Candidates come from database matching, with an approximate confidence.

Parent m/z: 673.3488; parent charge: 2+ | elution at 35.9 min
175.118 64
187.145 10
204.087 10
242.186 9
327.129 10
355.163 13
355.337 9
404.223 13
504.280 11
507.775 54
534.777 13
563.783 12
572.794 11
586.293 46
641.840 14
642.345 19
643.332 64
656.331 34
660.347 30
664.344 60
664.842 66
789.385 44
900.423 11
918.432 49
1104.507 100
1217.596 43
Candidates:
1. KLWEEQQAASR (99%)
Explained intensity: 65%
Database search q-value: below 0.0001
Protein match: Glucosidase 2 subunit beta (PRKCSH, F6WTL6)
Position in protein: 300-310
Precursor neutral mass: 1344.683 Da
Order not fixed by the main ion series: A8-S10
Explained peaks: {"y1": 175.118, "b2": 242.186, "y4": 404.223, "b10++": 586.293, "y6": 660.347, "parent-H2O++": 664.344, "parent-NH3++": 664.842, "y7": 789.385, "y8-H2O": 900.423, "y8": 918.432, "y9": 1104.507, "y10": 1217.596}

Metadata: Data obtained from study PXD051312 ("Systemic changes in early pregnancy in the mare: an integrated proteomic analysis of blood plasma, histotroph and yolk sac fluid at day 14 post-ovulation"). Derived from Equus caballus. The protease used was trypsin. Acquired with HCD fragmentation.